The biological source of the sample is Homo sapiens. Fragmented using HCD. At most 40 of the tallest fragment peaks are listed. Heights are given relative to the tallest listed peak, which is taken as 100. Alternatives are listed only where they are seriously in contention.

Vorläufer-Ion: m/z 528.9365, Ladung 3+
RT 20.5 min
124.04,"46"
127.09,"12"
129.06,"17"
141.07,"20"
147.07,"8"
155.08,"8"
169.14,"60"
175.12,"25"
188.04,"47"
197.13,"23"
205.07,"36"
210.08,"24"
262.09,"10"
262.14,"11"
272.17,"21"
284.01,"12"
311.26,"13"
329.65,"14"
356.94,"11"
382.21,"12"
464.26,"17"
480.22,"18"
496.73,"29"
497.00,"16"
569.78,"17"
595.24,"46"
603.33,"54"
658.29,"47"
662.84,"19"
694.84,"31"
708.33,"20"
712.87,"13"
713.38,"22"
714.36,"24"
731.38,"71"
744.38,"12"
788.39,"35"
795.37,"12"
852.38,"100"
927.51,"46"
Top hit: PVANM[Oxidation]EPVQGENKR
Conf.: 99%
Other contenders: none in contention
Molecular formula: C65H109N21O23S; Theoretical neutral mass: 1583.7726 Da; Mass error: +9.5 ppm; Bond coverage: 7 of 13; Species: Homo sapiens; Order not fixed by the main ion series: A3-N4, M5-E6, P7-V8, G10-K13
Assignments:
  731.38 y6
  169.14 a2
  603.33 y5
  658.29 b6
  927.51 y8
  694.84 y12++
  175.12 y1
  714.36 y6-NH3
  197.13 b2
  713.38 y6-H2O
  662.84 y12-CH4SO++
  464.26 y8++
  744.38 y13++
  382.21 b4